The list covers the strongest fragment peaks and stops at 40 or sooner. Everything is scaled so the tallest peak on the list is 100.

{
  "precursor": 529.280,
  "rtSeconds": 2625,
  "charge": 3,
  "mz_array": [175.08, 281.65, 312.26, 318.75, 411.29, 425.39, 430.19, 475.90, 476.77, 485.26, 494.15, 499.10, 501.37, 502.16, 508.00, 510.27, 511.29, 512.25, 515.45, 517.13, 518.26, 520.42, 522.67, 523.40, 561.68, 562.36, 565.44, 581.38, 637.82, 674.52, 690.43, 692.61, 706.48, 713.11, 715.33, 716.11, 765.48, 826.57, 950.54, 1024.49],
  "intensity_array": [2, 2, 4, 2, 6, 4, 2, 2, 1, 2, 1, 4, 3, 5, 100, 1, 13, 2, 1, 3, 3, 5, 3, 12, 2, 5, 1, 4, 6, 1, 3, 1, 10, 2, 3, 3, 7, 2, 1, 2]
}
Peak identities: y_2 +HR 312.26 | y_3 +L 425.39 | y_4 +H 562.36 | y_5 +Q 690.43 | y_6^2 +M 411.29 | y_7 +E 950.54 | y_8^2 +A 511.29 | b_4 765.48 | b_7^2 +MQH 581.38 | b_8^2 +L 637.82 | b_9^2 +H 706.48 | prec-H2O^3 523.40
Candidates, best first: {"(tmtpro)-M(ox)IAEMQHLHR": "low, 50%", "(tmtpro)-M(ox)LAEMQHLHR": "low, 50%"}
Leucine and isoleucine cannot be told apart here.

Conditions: Sample organism: Streptomyces venezuelae. Experimental condition: strain: NRRL B-65442; material: mycelium from agar colonies; time: 5 days; mixed channels: wild type and mtrA deletion, each on MYM agar and R2YE agar; genome: NZ_CP018074.1. The protein sample was treated with trypsin for digestion. The mass spectrometer used was Orbitrap Eclipse, with CID as the fragmentation method. Fragments were measured at unit resolution, so match them within 0.5 m/z.